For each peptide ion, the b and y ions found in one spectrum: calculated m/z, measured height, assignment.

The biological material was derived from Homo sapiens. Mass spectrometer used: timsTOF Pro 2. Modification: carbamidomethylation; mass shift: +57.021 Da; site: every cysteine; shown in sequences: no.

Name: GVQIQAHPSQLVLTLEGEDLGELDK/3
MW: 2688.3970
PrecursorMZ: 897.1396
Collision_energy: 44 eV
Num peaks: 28
398.2398 210 b4
523.7725 348 b10^2+
552.7564 228 y10^2+
561.2878 82 y5
580.3146 999 b11^2+
597.3355 26 b6
609.2985 222 y11^2+
629.8488 368 b12^2+
674.3719 263 y6
686.3908 88 b13^2+
716.3643 263 y13^2+
734.3944 210 b7
736.9146 164 b14^2+
789.3989 266 y7
793.4567 190 b15^2+
918.4415 166 y8
918.4792 225 b9
951.0100 245 b18^2+
975.4630 169 y9
1008.5234 184 b19^2+
1046.5377 161 b10
1082.5602 359 y20^2+
1104.5055 123 y10
1159.6218 269 b11
1217.5896 99 y11
1258.6903 152 b12
1318.6373 260 y12
1431.7213 172 y13

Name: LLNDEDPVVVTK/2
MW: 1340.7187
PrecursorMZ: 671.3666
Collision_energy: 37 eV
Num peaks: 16
227.1754 746 b2
248.1605 786 y2
341.2183 593 b3
347.2289 693 y3
446.2973 726 y4
456.2453 360 b4
545.3657 506 y5
642.4185 999 y6
700.3148 593 b6
757.4454 986 y7
886.4880 539 y8
896.4360 413 b8
995.5044 380 b9
1001.5150 919 y9
1115.5579 992 y10
1228.6420 67 y11

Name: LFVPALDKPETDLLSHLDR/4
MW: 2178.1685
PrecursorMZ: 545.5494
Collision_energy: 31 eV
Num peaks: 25
261.1598 477 b2
270.6481 440 y4^2+
314.1641 281 y5^2+
403.2299 192 y3
427.2481 371 y7^2+
528.3181 124 b5
535.2855 278 y9^2+
540.2889 501 y4
599.8068 213 y10^2+
627.3209 999 y5
648.3331 312 y11^2+
712.3806 281 y12^2+
740.4050 467 y6
756.4291 268 b7
769.8941 213 y13^2+
826.4361 326 y14^2+
853.4890 330 y7
861.9547 367 y15^2+
910.4811 278 y16^2+
945.5222 199 b17^2+
968.5160 182 y8
1033.5494 31 y18^2+
1069.5636 72 y9
1198.6062 137 y10
1295.6591 275 y11

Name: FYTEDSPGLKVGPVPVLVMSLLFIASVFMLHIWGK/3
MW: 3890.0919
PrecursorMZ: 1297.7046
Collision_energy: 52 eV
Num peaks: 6
390.2136 87 y3
1010.4465 999 b9
1031.5496 766 y8
1130.6179 805 y9
1138.5415 824 b10
1686.8738 87 b16

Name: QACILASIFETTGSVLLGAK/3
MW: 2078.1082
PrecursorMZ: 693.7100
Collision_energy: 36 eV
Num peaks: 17
360.1336 562 b3
388.2554 377 y4
473.2177 668 b4
473.7820 999 y10^2+
600.4079 265 y6
657.3389 377 b6
668.3796 668 y13^2+
687.4399 351 y7
744.3709 542 b7
744.4614 562 y8
845.5091 457 y9
857.4550 430 b8
860.4982 60 y17^2+
946.5568 457 y10
1075.5994 232 y11
1222.6677 298 y12
1606.9050 60 y16